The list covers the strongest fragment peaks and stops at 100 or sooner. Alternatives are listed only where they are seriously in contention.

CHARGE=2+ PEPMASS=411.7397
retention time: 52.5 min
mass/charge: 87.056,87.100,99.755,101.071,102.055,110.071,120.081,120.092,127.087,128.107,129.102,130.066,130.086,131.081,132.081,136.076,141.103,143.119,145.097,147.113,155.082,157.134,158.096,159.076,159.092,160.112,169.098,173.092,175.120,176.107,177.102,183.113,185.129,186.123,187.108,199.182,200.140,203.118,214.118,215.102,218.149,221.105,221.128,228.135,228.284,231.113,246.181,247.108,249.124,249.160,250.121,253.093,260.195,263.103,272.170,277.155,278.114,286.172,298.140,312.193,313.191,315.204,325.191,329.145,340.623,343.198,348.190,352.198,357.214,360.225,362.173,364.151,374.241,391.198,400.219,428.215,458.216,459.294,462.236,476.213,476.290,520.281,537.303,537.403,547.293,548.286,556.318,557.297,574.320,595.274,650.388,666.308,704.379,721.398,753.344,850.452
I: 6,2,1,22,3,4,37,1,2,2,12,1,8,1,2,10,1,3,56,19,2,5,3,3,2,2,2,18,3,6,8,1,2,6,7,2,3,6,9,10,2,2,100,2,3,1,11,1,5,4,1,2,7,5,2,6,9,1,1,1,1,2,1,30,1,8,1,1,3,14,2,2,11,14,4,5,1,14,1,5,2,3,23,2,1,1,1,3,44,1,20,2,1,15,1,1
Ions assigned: y1+ +K 147.113, y2+ +L 260.195, y3+ +N 374.241, y4+ +Y 537.303, y5+ +I 650.388, b2+ +TA 173.092, y1-H2O+ 129.102, y1-NH3+ 130.086, y3-NH3+ 357.214, y4-NH3+ 520.281, b2-H2O+ 155.082, a2+ 145.097, int. AIY 348.190, int. IYN 391.198, int. AIYN 462.236, imm(N) 87.056, imm(Y) 136.076
Suggested sequence: TAIYNLK
Confidence: almost certain, 99%
Lower-ranked matches: n/a
Modifications: none; Elemental formula: C38H63N9O11; Mass error: +0.2 ppm; Intensity explained: 30%; Cleavages seen: 5 of 6; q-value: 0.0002; Protein match: 1110059p08rik-like protein (732946, Q1HQ07); Residues: 292-298
Likely interfering peptide: TFDVNVK [z=2] - y2+ 246.181, b2+ 249.124, y3+ 360.225, b3+ 364.151, y4+ 459.294, y5+ 574.320

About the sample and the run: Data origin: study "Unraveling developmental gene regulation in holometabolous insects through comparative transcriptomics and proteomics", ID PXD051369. Material from Bombyx mori was analysed. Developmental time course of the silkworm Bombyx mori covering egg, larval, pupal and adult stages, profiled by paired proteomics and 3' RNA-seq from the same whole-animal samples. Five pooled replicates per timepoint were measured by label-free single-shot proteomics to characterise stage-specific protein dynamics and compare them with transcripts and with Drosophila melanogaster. The sample: material: whole animal; time: egg, freshly laid (white); stage: egg. The peptides result from digestion with trypsin. The mass spectrometer used was Orbitrap Exploris 480, with HCD as the fragmentation method.